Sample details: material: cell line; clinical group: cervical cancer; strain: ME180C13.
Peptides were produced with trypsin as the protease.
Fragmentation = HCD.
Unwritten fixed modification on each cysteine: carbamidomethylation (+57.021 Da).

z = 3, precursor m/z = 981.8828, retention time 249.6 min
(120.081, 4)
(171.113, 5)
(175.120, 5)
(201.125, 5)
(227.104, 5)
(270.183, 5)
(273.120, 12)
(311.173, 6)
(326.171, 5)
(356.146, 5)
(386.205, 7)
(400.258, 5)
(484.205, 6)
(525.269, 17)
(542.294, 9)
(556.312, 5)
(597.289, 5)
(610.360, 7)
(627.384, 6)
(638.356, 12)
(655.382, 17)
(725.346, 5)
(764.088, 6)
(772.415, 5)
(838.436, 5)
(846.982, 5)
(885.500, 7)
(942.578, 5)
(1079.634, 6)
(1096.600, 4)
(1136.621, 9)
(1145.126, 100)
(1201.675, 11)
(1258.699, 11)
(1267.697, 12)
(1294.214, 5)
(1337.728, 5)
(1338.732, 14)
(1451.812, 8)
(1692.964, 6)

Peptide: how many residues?
The peptide has 28 residues.

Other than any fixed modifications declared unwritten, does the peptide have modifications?
No, none.

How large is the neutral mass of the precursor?
2942.627 Da, obtained as 3 × (m/z − 1.00728).

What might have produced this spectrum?
LGVSANLPEEQLGALLAGMHTLLQQALR
Certainty: 99%

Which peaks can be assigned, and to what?
171.113 b2
175.120 y1
227.104 internal-PE
270.183 b3
273.120 internal-SAN
356.146 internal-PEE
386.205 internal-SANL
484.205 internal-PEEQ
525.269 b6-NH3
542.294 b6
597.289 internal-PEEQL
627.384 a7
638.356 b7-NH3
655.382 b7
846.982 y16++
942.578 y8
1079.634 y9
1096.600 y20++
1136.621 y21-NH3++
1145.126 y21++
1201.675 y22++
1258.699 y23++
1267.697 y11
1294.214 y24++
1337.728 y25++
1338.732 y12
1451.812 y13
1692.964 y16

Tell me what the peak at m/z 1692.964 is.
m/z: 1692.964 | Ion: y16 | Description: the last 16 residues (GALLAGMHTLLQQALR), charge 1+